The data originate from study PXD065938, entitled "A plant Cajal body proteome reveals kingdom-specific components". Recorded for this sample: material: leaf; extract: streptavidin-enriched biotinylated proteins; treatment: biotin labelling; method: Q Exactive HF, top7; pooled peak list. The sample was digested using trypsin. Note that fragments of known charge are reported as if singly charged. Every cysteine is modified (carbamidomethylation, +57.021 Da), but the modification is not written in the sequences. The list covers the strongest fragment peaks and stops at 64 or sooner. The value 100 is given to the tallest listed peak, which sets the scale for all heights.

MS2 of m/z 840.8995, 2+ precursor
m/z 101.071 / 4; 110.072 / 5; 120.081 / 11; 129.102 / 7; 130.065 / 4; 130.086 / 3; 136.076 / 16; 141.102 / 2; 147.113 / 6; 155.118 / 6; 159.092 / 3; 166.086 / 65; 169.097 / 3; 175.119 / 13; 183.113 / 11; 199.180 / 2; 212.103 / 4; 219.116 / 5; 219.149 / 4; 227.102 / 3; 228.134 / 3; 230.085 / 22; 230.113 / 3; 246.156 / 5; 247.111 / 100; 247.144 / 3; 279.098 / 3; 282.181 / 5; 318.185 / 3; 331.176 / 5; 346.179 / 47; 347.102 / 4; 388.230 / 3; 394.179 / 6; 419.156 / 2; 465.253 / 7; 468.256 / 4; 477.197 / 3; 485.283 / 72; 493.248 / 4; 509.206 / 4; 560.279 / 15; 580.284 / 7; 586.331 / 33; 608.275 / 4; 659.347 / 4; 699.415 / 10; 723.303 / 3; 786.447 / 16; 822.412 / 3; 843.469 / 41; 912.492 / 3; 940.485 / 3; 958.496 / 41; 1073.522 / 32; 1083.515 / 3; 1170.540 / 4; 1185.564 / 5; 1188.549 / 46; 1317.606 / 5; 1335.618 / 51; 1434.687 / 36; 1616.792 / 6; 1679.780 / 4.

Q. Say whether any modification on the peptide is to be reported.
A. Yes, the peptide carries oxidation on M2 and deamidation on N7.

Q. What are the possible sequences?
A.
1. VM[Oxidation]VFDDN[Deamidated]GSITPGGVR (prob. 99%)

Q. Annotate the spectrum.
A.
m/z 120.081: imm(F)
m/z 175.119: y1
m/z 183.113: b2-CH4SO
m/z 212.103: int PGG
m/z 219.116: a2
m/z 219.149: int VF-CO
m/z 247.111: b2
m/z 247.144: int VF
m/z 282.181: b3-CH4SO
m/z 318.185: a3
m/z 346.179: b3
m/z 388.230: y4
m/z 394.179: int M[Oxidation]VF
m/z 465.253: a4
m/z 468.256: y5-NH3
m/z 477.197: int VFDD
m/z 485.283: y5
m/z 493.248: b4
m/z 509.206: int M[Oxidation]VFD
m/z 580.284: a5
m/z 586.331: y6
m/z 608.275: b5
m/z 699.415: y7
m/z 723.303: b6
m/z 786.447: y8
m/z 843.469: y9
m/z 940.485: y10-H2O
m/z 958.496: y10
m/z 1073.522: y11
m/z 1170.540: y12-H2O
m/z 1188.549: y12
m/z 1317.606: y13-H2O
m/z 1335.618: y13
m/z 1434.687: y14

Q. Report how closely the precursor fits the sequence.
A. The error is +1.2 ppm relative to the theoretical m/z of 840.8985.

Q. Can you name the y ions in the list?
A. y1, y4, y5, y6, y7, y8, y9, y10, y11, y12, y13 and y14.